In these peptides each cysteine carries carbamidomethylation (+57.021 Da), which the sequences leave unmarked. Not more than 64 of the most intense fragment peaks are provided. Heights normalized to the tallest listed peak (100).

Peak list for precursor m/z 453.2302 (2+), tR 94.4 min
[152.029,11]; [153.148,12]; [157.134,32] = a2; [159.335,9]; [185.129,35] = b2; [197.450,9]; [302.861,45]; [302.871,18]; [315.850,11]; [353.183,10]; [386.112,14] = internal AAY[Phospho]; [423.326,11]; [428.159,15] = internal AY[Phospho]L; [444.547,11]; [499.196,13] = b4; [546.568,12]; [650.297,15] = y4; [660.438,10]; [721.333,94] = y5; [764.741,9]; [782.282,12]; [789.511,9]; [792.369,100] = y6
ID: IAAY[Phospho]LFK
Estimated confidence: firm
Calculated mass: 904.4460 Da
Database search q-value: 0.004
Taxon: Homo sapiens

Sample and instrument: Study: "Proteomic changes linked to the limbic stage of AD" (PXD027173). Sample organism: Homo sapiens. Conditions of this sample: material: brain tissue, entorhinal cortex; clinical group: Alzheimer's disease (Braak stage III-IV); extract: Fe(III)-IMAC phosphopeptide enrichment. Protein digestion was performed with trypsin. Which instrument and fragmentation? Q Exactive HF and HCD.